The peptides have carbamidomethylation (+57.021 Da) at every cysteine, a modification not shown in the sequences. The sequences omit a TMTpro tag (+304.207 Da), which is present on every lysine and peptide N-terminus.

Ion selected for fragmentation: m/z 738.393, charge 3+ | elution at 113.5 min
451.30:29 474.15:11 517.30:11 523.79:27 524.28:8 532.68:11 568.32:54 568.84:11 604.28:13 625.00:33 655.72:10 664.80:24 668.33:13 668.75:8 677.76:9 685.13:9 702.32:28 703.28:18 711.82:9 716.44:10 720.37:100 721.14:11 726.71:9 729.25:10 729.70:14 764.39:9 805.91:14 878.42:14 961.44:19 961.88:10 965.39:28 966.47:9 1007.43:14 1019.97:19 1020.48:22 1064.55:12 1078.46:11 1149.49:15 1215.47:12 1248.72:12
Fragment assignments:
  517.30 y5
  604.28 y6
  764.39 y7
  878.42 y8
  1078.46 y10
  1149.49 y11
  1064.55 b8
  568.32 b9++
  1248.72 b10
  668.33 b11++
  805.91 b13++
  1020.48 b18++
  716.44 b12-H2O++
  961.44 b17-H2O++
  625.00 b10++ or y12++
  965.39 y9 or b7
First choice: AVNFAGTVALSNCSGSVVR
Est. probability: 90%
Could also be: none
Modifications: only the fixed ones | Chemical formula: C88[13C]7H158N26[15N]2O30S | Monoisotopic mass: 2212.1595 Da | Protein match: Serine protease (KY5_5120, A0A291QF06) | Position in protein: 37-55 | Species: Streptomyces formicae | Measured neutral mass: 2212.157 Da | Stretches of unproven order: A1-V8, G15-V18

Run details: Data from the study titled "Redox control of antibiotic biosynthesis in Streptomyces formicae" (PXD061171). The sample analysed here came from Streptomyces formicae. Recorded for this sample: material: whole-cell biomass; medium: SFM agar; time: 5 days growth. Digestion of the proteins employed trypsin. These are CID spectra acquired on Orbitrap Eclipse. The fragment scans are low resolution (about ±0.5 m/z).